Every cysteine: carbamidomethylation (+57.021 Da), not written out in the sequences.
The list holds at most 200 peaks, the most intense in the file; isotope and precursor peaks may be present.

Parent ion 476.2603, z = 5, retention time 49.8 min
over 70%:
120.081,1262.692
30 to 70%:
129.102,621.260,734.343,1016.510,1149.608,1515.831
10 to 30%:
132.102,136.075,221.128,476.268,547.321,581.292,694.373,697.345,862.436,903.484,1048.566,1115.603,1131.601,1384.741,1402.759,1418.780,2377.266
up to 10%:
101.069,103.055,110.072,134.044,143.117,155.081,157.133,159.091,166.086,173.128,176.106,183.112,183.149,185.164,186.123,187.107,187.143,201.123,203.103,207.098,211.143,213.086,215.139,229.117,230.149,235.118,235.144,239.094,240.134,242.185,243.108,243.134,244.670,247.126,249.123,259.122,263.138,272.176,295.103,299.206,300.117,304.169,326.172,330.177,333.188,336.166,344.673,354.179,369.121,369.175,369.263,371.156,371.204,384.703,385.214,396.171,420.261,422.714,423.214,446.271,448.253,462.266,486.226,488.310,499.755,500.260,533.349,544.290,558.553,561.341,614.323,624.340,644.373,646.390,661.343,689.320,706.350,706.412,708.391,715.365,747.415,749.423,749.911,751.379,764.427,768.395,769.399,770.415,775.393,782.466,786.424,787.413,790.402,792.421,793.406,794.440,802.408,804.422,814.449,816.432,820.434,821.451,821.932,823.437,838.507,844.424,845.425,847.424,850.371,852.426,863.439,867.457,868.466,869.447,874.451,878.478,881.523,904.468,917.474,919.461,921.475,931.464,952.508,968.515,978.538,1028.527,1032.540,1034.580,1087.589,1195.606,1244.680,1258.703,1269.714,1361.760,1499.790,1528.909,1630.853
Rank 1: FTKNQKDPGVLDRMMKKLDL (high, 98%)
Modified residues: none
Mass error: -0.3 ppm
Bonds covered: 13 of 19
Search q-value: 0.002
Protein match: Protein S100-A11 (S100a11, P50543)
Protein positions: 45-64
Measured neutral mass: 2376.265 Da
Interpreted peaks:
101.069 → Imm-Q
120.081 → Imm-F
132.102 → y1
155.081 → int PG
213.086 → int DP
221.128 → a2
229.117 → y2-H2O
230.149 → int TK
242.185 → int KL
243.108 → int NQ
247.126 → y2
249.123 → b2
369.175 → int DPGV
371.204 → int KNQ
422.714 → b7-H2O^2
423.214 → b7-NH3^2
486.226 → int NQKD
488.310 → y4
499.755 → b9-H2O^2
747.415 → b6
749.911 → y13-NH3^2
844.424 → b7-H2O
845.425 → b7-H2O M+1
862.436 → b7
863.439 → b7 M+1
878.478 → y7
1016.510 → b9
1034.580 → y8
1115.603 → y19^2
1131.601 → y9-H2O
1149.608 → y9
1244.680 → y10-H2O
1262.692 → y10
1361.760 → y11
1418.780 → y12
1499.790 → b13
1515.831 → y13
2377.266 → parent

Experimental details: Derived from Mus musculus. The spectra come from peptides that were not subjected to protease digestion. Mass spectrometer used: Q Exactive.